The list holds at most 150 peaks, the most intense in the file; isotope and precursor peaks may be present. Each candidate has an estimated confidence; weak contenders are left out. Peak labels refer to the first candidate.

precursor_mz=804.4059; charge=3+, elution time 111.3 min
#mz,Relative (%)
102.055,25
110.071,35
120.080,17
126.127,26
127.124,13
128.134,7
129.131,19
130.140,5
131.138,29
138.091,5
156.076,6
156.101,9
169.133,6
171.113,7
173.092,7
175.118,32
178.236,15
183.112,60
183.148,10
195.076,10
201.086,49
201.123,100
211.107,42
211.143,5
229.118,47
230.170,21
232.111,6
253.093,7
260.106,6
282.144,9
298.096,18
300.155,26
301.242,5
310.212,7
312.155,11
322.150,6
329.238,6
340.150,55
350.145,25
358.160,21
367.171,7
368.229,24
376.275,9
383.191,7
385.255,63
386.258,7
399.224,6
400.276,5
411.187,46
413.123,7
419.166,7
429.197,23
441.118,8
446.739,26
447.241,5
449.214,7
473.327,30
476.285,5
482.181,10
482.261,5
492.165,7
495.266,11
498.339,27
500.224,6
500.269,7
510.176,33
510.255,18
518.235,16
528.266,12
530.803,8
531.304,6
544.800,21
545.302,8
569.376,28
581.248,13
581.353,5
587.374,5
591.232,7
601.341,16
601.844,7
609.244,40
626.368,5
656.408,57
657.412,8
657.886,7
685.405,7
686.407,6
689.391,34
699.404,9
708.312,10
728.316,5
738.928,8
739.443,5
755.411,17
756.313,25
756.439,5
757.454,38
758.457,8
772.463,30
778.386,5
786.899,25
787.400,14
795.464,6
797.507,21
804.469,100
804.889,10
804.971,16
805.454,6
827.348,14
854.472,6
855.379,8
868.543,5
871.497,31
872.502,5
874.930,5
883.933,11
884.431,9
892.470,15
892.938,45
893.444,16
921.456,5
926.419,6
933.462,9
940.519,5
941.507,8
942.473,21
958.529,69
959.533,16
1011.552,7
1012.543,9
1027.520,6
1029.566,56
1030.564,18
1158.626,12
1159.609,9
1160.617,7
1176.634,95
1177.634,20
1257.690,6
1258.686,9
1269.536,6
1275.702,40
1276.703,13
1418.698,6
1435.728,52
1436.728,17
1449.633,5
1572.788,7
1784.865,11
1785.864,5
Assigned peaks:
175.118 y_1 +R
385.255 y_3 +PI
498.339 y_4 +L
569.376 y_5 +A
656.408 y_6 +S
757.454 y_7 +T
871.497 y_8 +N
958.529 y_9 +S
1029.566 y_10 +A
1176.634 y_11 +F
1275.702 y_12 +V
1435.728 y_13 +C(cam)
1572.788 y_14 +H
786.899 y_14(2+)
1784.865 y_16 +PD
892.938 y_16(2+)
942.473 y_17(2+) +V
1027.520 y_19(2+) +AV
229.118 b_2 +EV
358.160 b_3 +E
429.197 b_4 +A
528.266 b_5 +V
368.229 y_3-NH3
739.443 y_7-H2O
854.472 y_8-NH3
940.519 y_9-H2O
941.507 y_9-NH3
1011.552 y_10-H2O
1012.543 y_10-NH3
1158.626 y_11-H2O
1159.609 y_11-NH3
1257.690 y_12-H2O
1258.686 y_12-NH3
1418.698 y_13-NH3
778.386 y_14-NH3(2+)
883.933 y_16-H2O(2+)
933.462 y_17-H2O(2+)
211.107 b_2-H2O
340.150 b_3-H2O
411.187 b_4-H2O
510.255 b_5-H2O
102.055 a_1
201.123 a_2
500.269 a_5
171.113 int AV
173.092 int EA-CO
183.148 int LP-CO
201.086 int EA
211.143 int LP
232.111 int C(cam)V-CO
253.093 int DH
260.106 int C(cam)V
282.144 int VEA-H2O
298.096 int HC(cam)
300.155 int VEA
312.155 int VPD
350.145 int PDH
399.224 int VEAV
413.123 int DHC(cam)
449.214 int VPDH
510.176 int PDHC(cam)
609.244 int PDHC(cam)V
756.313 int PDHC(cam)VF
110.071 immonium H
120.080 immonium F
126.127 tag reporter
127.124 tag reporter
128.134 tag reporter
129.131 tag reporter
130.140 tag reporter
131.138 tag reporter
386.258 y_3 M+1
657.412 y_6 M+1
758.457 y_7 M+1
787.400 y_14(2+) M+1
872.502 y_8 M+1
884.431 y_16-H2O(2+) M+1
893.444 y_16(2+) M+1
959.533 y_9 M+1
1030.564 y_10 M+1
1160.617 y_11-NH3 M+1
1177.634 y_11 M+1
1276.703 y_12 M+1
1436.728 y_13 M+1
1785.864 y_16 M+1
Suggested sequence: EVEAVVPDHC(cam)VFASNTSALPIR [99%]
Modifications: carbamidomethylation on C10; Error: +0.3 ppm; Bonds covered: 18 of 21; Neutral mass: 2410.196 Da; Residues whose order the peaks leave open: E1-V2, P7-D8, P20-I21

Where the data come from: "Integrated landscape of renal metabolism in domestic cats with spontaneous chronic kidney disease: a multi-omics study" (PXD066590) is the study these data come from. In terms of species, the sample is from Felis catus. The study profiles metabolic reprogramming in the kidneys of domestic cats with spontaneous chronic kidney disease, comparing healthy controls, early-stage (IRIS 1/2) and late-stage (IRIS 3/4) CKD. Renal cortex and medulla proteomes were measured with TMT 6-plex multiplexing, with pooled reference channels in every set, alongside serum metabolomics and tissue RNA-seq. Experimental condition: material: kidney cortex. Digestion protease: trypsin. Acquired on Orbitrap Fusion Lumos.